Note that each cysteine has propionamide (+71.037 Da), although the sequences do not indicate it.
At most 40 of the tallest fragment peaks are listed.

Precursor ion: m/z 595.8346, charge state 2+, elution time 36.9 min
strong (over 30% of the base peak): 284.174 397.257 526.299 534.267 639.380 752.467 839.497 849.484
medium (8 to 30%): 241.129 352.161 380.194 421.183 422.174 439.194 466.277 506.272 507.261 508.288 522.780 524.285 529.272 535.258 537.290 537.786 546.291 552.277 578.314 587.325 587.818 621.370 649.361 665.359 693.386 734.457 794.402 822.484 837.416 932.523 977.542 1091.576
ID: GVGLAAAVLSFW
Match confidence: likely, 70%
Neutral mass: 1189.655 Da
Marked peaks: y2 = 352.161, y3 = 439.194, y4 = 552.277, y9 = 977.542, b8 = 639.380, b9 = 752.467, b10 = 839.497, y3-H2O = 421.183, y4-H2O = 534.267, b8-H2O = 621.370, b9-H2O = 734.457, prec-NH3++ = 587.325

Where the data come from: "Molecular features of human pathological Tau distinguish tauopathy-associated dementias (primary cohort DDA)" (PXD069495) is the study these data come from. In terms of species, the sample is from Homo sapiens. Sample details: material: cerebral cortex; clinical group: chronic traumatic encephalopathy; extract: sarkosyl-insoluble fraction. Enzyme: trypsin. The experiment used timsTOF Pro as its mass spectrometer.